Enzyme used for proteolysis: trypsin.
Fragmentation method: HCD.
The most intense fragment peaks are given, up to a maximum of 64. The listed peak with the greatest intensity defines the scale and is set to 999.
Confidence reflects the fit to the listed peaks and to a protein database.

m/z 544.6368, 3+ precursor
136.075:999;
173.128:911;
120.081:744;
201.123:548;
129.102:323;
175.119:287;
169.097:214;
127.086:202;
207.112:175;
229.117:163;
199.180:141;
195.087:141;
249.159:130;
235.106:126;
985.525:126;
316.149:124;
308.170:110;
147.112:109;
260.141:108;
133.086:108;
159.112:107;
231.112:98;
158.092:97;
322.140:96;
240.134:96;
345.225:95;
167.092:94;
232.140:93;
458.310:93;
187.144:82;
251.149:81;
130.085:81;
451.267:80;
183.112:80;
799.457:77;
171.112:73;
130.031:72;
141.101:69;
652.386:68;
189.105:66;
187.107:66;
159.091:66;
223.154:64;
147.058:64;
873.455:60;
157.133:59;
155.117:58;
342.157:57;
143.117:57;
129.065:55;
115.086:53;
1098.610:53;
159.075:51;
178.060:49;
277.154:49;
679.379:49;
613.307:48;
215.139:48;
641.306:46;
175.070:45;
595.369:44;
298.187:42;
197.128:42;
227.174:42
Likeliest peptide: VSAYLLGEFGHLLGR 99%
Modified residues: none
Elemental formula: C76H118N20O20
Theoretical neutral mass: 1630.8831 Da
Mass error: +3.3 ppm
Intensity explained: 41%
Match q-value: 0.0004
Observed mass: 1630.889 Da
Order not fixed by the main ion series: V1-S2, A3-L5, G7-E8
Labelled peaks: {"imm F": 120.081, "imm Y": 136.075, "y1-NH3": 158.092, "a2": 159.112, "b2-H2O": 169.097, "y1": 175.119, "b2": 187.107, "y2": 232.140, "b3-H2O": 240.134, "y5++": 298.187, "internal GHL": 308.170, "internal SAY": 322.140, "internal FGH": 342.157, "y3": 345.225, "y4": 458.310, "y5": 595.369, "y6": 652.386, "y12-NH3++": 679.379, "y7": 799.457, "y9": 985.525, "y10": 1098.610}